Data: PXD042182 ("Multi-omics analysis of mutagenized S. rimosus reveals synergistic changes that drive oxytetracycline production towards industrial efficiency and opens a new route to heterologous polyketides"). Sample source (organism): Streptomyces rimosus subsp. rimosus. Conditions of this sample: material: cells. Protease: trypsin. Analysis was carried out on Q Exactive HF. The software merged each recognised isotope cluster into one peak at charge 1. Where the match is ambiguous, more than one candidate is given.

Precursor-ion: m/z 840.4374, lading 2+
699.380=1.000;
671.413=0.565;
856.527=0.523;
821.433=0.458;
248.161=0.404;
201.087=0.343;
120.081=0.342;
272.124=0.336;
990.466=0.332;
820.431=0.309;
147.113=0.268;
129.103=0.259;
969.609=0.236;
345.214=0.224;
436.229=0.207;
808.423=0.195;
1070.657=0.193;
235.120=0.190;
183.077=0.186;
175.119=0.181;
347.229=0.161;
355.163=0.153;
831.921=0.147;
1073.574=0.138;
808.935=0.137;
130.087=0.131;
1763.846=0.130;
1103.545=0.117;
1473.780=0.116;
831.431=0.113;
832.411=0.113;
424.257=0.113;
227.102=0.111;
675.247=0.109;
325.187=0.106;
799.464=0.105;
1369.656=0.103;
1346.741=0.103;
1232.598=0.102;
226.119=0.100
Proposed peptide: EGFEM[Oxidation]TIGKPQVVTK
Conf.: secure
Bonds covered: 8 of 14 | Order not fixed by the main ion series: E1-F3, E4-M5, G8-K9, P10-V12
Interpreted peaks: 120.081 F immonium; 129.103 y1-H2O; 130.087 y1-NH3; 147.113 y1; 248.161 y2; 325.187 PQV internal; 347.229 y3; 424.257 PQVV internal; 671.413 y6; 831.431 prec-H2O++; 831.921 prec-NH3++; 856.527 y8; 969.609 y9; 1070.657 y10; 1346.741 y12